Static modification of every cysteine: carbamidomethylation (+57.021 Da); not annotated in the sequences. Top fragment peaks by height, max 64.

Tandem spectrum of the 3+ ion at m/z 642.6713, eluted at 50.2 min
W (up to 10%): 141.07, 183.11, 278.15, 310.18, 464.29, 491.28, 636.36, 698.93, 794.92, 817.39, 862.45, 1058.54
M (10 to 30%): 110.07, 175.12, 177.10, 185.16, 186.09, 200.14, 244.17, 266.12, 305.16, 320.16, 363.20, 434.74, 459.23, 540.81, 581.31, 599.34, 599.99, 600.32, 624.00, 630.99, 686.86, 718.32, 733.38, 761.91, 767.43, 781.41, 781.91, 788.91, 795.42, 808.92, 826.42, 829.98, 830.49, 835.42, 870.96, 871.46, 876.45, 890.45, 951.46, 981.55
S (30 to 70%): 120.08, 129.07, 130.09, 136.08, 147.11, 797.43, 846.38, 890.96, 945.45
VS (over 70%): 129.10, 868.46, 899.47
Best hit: GAGFANRGDVLTGRPFYK
How sure: 0.99
Other candidates: none
Molecular formula: C87H132N26O24; Precursor mass error: +0.7 ppm; Matched intensity: 69%; Bond coverage: 11 of 17; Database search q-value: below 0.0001; Species: Homo sapiens; Stretches of unproven order: G1-A2, N6-D9, G13-R14, P15-F16
Peak assignments: Imm-F at 120.08, b2 at 129.07, y1-H2O at 129.10, y1-NH3 at 130.09, Imm-Y at 136.08, y1 at 147.11, b3 at 186.09, y2 at 310.18, y7²⁺ at 434.74, y8²⁺ at 491.28, y9²⁺ at 540.81, y16³⁺ at 599.99, y16³⁺ iso1 at 600.32, b14²⁺ at 686.86, y13²⁺ at 761.91, y6 at 767.43, y14-NH3²⁺ at 788.91, y14²⁺ at 797.43, b16²⁺ at 808.92, b9 at 846.38, y15-NH3²⁺ at 862.45, y7 at 868.46, y15²⁺ at 870.96, y15²⁺ iso1 at 871.46, b17²⁺ at 890.45, y16-NH3²⁺ at 890.96, y16²⁺ at 899.47, b10 at 945.45, y8 at 981.55, b11 at 1058.54

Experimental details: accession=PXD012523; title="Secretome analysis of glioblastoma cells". Source species: Homo sapiens. Conditions of this sample: strain: LN308 glioblastoma cell line; material: conditioned medium (secretome); medium: serum-free DMEM; extract: ethanol-precipitated proteins, tryptic digest. The protein sample was treated with trypsin for digestion. Note that the data were acquired on Q Exactive with HCD fragmentation.